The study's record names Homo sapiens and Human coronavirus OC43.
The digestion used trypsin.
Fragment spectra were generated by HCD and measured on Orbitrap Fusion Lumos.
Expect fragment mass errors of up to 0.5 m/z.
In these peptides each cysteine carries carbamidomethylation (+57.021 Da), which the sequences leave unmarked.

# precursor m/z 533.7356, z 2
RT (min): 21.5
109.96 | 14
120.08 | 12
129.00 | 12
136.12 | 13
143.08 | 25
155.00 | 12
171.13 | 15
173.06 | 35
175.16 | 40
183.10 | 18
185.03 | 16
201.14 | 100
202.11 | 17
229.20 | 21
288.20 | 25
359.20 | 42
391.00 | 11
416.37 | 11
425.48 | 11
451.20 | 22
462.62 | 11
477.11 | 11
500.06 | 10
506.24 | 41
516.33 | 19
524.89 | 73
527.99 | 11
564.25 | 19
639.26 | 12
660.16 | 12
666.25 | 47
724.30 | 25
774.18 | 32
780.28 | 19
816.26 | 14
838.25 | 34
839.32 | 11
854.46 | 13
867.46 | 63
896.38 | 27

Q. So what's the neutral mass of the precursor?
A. (m/z − 1.00728) × 2 = 1065.457 Da.

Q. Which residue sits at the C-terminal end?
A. Arginine [R].

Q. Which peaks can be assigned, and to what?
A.
| m/z | ion |
|---|---|
| 175.16 | y1 |
| 201.14 | a2 |
| 229.20 | b2 |
| 451.20 | y3 |
| 524.89 | prec-18^2 |
| 564.25 | y4 |
| 724.30 | y5 |
| 838.25 | y6 |
| 839.32 | y6 iso1 |

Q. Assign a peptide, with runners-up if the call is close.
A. DLNCLM[+15.9949]ER (confidence 0.99)

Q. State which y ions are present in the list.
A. y1, y3, y4, y5 and y6.

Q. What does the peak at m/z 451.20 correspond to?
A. The peak at m/z 451.20 is y3: the last 3 residues (MER), charge 1+.

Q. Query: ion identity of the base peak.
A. The m/z 201.14 peak is a2, meaning the first 2 residues (DL), charge 1+, minus CO.

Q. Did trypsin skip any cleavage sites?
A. Count: 0.